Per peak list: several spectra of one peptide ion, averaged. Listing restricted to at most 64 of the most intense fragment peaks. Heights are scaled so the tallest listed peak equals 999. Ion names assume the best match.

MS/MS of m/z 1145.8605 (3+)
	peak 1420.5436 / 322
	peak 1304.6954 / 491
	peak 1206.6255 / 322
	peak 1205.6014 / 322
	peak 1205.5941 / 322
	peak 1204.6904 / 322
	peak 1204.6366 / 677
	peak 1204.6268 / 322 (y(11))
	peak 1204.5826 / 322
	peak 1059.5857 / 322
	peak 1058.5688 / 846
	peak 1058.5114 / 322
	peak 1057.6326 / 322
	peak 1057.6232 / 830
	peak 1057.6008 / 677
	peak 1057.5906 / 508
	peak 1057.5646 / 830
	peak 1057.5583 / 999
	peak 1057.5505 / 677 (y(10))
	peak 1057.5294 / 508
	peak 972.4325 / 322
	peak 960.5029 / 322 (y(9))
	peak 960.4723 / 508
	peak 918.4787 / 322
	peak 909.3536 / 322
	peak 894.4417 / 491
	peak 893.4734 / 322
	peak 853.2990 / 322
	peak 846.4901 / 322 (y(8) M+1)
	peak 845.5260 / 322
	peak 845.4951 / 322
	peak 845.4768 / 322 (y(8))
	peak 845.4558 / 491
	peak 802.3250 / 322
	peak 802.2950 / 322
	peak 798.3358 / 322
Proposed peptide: IEENVEENGEKDQSSNSNEVFPDGAQSELLK
Match confidence: 60%
Not ruled out: anything else - 40%

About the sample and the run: The sample was sourced from Zea mays. Peptides were fragmented with CID.